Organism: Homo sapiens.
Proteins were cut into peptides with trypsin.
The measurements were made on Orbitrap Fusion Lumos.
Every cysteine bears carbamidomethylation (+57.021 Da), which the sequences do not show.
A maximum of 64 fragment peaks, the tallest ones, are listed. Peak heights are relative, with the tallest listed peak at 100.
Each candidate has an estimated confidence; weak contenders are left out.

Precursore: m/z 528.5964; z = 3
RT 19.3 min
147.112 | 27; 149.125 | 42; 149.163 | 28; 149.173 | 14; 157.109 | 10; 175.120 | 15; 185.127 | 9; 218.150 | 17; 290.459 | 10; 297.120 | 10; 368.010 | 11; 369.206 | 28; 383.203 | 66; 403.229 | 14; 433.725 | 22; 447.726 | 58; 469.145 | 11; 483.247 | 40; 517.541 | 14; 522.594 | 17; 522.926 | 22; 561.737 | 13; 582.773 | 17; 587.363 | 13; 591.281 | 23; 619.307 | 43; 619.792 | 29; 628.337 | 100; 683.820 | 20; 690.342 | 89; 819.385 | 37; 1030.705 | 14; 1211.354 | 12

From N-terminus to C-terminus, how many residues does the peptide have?
15 residues in total.

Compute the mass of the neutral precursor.
It comes to 1582.767 Da, via (m/z − 1.00728) × 3.

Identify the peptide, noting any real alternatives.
{"RPLSSSHEASEGQAK": "99%"}

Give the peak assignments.
147.112 y1+
175.120 b3-H2O++
218.150 y2+
383.203 b7++
403.229 y4+
447.726 b8++
483.247 b9++
522.594 precursor-H2O+++
522.926 precursor-NH3+++
582.773 b11-NH3++
591.281 b11++
619.307 y6+
619.792 b12++
628.337 b6+
683.820 b13++
690.342 y7+
819.385 y8+

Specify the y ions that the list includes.
y1, y2, y4, y6, y7 and y8.

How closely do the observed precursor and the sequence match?
Computed m/z 528.5973, giving -1.6 ppm error.

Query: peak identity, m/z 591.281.
The annotation at m/z 591.281 is b11++, which stands for the first 11 residues (RPLSSSHEASE), charge 2+.

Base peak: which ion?
The ion observed at m/z 628.337 is b6+. It represents the first 6 residues (RPLSSS), charge 1+.